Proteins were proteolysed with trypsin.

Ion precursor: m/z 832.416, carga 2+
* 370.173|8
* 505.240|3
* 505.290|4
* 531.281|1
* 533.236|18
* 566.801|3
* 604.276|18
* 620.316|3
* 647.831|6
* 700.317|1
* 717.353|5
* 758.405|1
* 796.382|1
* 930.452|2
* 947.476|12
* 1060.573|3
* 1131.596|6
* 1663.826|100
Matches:
- C(+39.99)LLYAINGGVDEKTK, probability 40%
Interpreted peaks: 505.290: y4, 620.316: y5 +D, 947.476: y9, 1060.573: y10 +I, 1131.596: y11 +A, 647.831: y12 2+ +Y, 370.173: b3 +C(+39.99)LL, 533.236: b4 +Y, 604.276: b5 +A, 717.353: b6 +I, 758.405: y7-H2O, 930.452: y9-NH3, 700.317: b13-NH3 2+, 505.240: a4, 1663.826: precursor